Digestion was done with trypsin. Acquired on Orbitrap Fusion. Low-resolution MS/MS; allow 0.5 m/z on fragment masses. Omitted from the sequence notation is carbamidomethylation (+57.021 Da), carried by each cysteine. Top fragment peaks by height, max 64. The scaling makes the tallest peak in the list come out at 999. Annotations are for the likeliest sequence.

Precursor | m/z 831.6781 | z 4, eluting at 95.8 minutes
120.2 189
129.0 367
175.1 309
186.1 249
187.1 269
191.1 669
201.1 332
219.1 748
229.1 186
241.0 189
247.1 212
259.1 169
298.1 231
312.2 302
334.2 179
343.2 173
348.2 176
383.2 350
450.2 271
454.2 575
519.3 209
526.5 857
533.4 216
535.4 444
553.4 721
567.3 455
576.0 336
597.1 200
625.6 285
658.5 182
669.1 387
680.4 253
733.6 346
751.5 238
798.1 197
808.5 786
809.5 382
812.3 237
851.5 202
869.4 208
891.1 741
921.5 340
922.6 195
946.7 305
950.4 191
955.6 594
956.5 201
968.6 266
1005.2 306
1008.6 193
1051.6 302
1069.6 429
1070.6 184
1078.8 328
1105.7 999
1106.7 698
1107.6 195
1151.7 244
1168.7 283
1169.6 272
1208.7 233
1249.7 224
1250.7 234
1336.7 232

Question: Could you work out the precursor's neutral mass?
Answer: 3322.683 Da [(m/z − 1.00728) × 4].

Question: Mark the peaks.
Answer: 175.1 = y1 | 312.2 = y2 | 383.2 = y3 | 454.2 = y4 | 567.3 = y5 | 680.4 = y6 | 751.5 = y7 | 808.5 = y8 | 921.5 = y9 | 1008.6 = y10 | 1105.7 = y11 | 553.4 = y11^2 | 597.1 = y12^2 | 1249.7 = y13 | 625.6 = y13^2 | 1336.7 = y14 | 669.1 = y14^2 | 733.6 = y15^2 | 798.1 = y16^2 | 891.1 = y18^2 | 955.6 = y19^2 | 1005.2 = y20^2 | 1078.8 = y21^2 | 219.1 = b2 | 334.2 = b3 | 519.3 = b5 | 812.3 = b8 | 869.4 = b9 | 968.6 = b10 | 1069.6 = b11 | 535.4 = b11^2 | 1168.7 = b12 | 658.5 = b13^2 | 201.1 = b2-H2O | 851.5 = b9-H2O | 1051.6 = b11-H2O | 1151.7 = b12-NH3 | 191.1 = a2 | 809.5 = y8+i | 922.6 = y9+i | 1070.6 = b11+i | 1106.7 = y11+i

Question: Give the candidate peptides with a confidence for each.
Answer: {"AFDGKPPVGVTVFVEGEEESGSPSLGALLAAHR": 0.99}

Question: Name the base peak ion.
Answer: m/z 1105.7 is assigned as y11, that is, the last 11 residues (PSLGALLAAHR), charge 1+.

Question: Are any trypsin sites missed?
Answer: No missed cleavages.

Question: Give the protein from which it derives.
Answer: Peptidase M20 (MSMEI_4635, I7GE21), residues 133 to 165 (not unique: other genes encoding it, 1).

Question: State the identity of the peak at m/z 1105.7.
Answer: The signal at m/z 1105.7 is annotated y11: the last 11 residues (PSLGALLAAHR), charge 1+.